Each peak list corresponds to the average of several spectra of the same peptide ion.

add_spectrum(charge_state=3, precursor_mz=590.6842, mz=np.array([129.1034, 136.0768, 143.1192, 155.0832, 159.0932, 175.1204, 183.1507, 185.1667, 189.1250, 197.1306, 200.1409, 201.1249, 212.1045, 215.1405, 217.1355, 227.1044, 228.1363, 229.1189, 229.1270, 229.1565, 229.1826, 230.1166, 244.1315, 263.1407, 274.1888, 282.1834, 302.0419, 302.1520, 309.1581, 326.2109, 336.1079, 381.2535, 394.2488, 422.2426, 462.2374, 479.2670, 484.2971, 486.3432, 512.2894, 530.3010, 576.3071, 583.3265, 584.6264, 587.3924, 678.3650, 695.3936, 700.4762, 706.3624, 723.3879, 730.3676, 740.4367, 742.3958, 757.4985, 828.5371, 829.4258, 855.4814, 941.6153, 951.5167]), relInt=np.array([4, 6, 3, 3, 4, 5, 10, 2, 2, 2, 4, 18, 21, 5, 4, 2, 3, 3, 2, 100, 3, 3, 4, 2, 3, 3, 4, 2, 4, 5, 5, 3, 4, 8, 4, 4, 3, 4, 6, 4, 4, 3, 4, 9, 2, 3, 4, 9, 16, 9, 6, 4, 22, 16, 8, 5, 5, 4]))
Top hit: GMM(ox)LPLAVLAGLTVLVR
Assignment confidence: 50%
Competing matches: GM(ox)MLPLAVLAGLTVLVR (confidence 50%)
Localization is not certain.
Organism: Escherichia coli
Identified fragments for the leading candidate:
mz,ion
757.4985,y7+
828.5371,y8+
730.3676,b7+
587.3924,y5+
175.1204,y1+
941.6153,y9+
336.1079,b3+
486.3432,y4+
700.4762,y6+
282.1834,int. PLA
381.2535,int. PLAV
274.1888,y2+

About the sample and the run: Taxonomy: Escherichia coli. Fragmentation used: HCD.